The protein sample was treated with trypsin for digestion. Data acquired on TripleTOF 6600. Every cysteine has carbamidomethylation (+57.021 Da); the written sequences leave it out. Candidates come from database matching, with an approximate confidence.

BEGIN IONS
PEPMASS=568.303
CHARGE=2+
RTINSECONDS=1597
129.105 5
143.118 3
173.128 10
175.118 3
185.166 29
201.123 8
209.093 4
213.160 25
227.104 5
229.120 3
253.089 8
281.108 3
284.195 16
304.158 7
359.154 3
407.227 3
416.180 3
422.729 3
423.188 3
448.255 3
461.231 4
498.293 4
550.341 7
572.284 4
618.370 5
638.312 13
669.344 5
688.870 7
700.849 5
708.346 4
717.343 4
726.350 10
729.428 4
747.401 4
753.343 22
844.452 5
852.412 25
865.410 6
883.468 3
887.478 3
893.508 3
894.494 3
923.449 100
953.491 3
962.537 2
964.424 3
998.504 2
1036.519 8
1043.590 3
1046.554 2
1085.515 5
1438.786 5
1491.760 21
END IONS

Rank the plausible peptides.
VLAVDVYNDK
Confidence: 99%

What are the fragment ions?
638.31 = y5; 753.34 = y6; 852.41 = y7; 923.45 = y8; 213.16 = b2; 284.20 = b3; 498.29 = b5; 359.15 = y3-NH3; 185.17 = a2

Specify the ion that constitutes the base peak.
The peak at m/z 923.449 belongs to y8, i.e. the last 8 residues (AVDVYNDK), charge 1+.